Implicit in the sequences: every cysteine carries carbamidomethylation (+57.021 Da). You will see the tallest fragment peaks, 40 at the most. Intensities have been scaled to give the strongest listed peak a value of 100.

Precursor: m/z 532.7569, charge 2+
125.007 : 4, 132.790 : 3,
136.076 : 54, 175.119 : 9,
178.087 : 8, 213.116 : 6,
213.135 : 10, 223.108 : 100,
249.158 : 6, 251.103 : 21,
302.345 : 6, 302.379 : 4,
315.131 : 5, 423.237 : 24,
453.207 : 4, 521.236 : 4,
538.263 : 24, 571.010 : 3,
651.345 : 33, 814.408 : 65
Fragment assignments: {"175.119": "y1 +R", "423.237": "y3 +TF", "538.263": "y4 +D", "651.345": "y5 +L", "814.408": "y6 +Y", "251.103": "b2 +SY", "521.236": "y4-NH3", "223.108": "a2", "136.076": "immonium Y"}
Plausible peptides:
1) SYYLDTFR, firm
Chemical formula: C50H69N11O15 | Calculated mass: 1063.4975 Da | Precursor error: +1.7 ppm | Intensity explained: 85% | Bond coverage: 5 of 7 | Protein match: Glutamyl-tRNA(Gln) amidotransferase subunit B, mitochondrial (PET112, P33893) | Position in protein: 366-373 | Taxon: Saccharomyces cerevisiae | Order not fixed by the main ion series: S1-Y2, T6-F7

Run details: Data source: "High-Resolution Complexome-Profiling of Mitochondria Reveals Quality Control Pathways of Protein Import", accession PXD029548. The sample was sourced from Saccharomyces cerevisiae. Recorded for this sample: material: isolated mitochondria; extract: digitonin-solubilised protein complexes, blue native gel slice; fraction: gel slice 113. Proteins were proteolysed with trypsin. MS used: Orbitrap Exploris 480.